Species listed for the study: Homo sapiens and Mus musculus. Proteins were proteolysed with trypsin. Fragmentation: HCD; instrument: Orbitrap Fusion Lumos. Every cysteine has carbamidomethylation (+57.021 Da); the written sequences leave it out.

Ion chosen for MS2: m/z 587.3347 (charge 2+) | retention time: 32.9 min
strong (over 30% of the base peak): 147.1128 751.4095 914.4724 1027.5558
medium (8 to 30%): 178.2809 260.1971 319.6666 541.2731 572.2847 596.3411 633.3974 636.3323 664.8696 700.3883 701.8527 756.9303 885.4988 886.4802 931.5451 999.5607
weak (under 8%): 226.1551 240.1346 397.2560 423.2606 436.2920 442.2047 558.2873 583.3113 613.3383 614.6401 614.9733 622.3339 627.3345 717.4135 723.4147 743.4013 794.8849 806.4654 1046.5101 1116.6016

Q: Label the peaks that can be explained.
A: {"y1": 147.11, "y2": 260.20, "y3": 423.26, "y5": 633.40, "b4": 442.20, "b5": 541.27, "b6(2+)": 319.67, "b7": 751.41, "b8": 914.47, "b9": 1027.56, "a7": 723.41, "a8": 886.48, "a9": 999.56}

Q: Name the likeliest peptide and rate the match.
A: (-17.03)-QSSRVPLYIK
Assignment confidence: 0.99
Alternatives: nothing close

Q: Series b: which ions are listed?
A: b4, b5, b6, b7, b8 and b9.

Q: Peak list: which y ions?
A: y1, y2, y3 and y5.

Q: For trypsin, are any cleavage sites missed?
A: 1, C-terminal to R4.

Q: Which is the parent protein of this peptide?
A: Cadherin-6 (CDH6, P55285, Homo sapiens), residues 468 to 477 (shared; other genes: 1).